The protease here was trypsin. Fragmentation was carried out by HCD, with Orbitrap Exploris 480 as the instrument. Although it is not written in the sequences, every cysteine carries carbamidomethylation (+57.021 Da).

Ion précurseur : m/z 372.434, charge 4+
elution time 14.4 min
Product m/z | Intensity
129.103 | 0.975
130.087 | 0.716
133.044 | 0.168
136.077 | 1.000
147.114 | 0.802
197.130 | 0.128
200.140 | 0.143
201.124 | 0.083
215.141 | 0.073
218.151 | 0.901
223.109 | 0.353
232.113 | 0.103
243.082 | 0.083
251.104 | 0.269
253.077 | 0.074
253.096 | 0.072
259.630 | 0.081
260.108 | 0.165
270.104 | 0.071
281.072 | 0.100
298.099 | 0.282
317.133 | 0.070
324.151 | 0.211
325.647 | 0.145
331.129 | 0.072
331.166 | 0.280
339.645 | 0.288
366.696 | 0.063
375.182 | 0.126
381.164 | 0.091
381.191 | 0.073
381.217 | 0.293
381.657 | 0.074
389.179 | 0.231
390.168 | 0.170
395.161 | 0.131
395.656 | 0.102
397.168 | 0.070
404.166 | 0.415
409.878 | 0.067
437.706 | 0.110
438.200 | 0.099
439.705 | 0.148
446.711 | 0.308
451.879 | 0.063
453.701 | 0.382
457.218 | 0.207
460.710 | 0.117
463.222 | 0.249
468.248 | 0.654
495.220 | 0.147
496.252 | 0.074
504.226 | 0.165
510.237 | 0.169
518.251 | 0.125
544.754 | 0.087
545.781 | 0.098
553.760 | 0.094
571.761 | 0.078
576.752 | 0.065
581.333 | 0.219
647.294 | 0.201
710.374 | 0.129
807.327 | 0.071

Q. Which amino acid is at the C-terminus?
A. Lysine, symbol K.

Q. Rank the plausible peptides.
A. VCHKDHEISYAK 0.99

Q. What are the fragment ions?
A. y1-H2O at 129.10, y1-NH3 at 130.09, imm. C(cam) at 133.04, imm. Y at 136.08, y1 at 147.11, y2-H2O at 200.14, y2-NH3 at 201.12, y2 at 218.15, internal-SY-CO at 223.11, a2 at 232.11, internal-SY at 251.10, internal-DH at 253.10, b2 at 260.11, internal-CH-CO at 270.10, internal-CH at 298.10, internal-HKD at 381.19, y3 at 381.22, b6++ at 389.18, b3 at 397.17, y10+++ at 409.88, b7++ at 453.70, y11+++ at 463.22, y4 at 468.25, internal-DHEI at 495.22, internal-KDHE at 510.24, internal-HKDH at 518.25, b9-H2O++ at 544.75, y9++ at 545.78, b9++ at 553.76, y5 at 581.33, y6 at 710.37

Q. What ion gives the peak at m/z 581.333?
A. The peak at m/z 581.333 is y5: the last 5 residues (ISYAK), charge 1+.

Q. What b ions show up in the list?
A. b2, b3, b6, b7 and b9.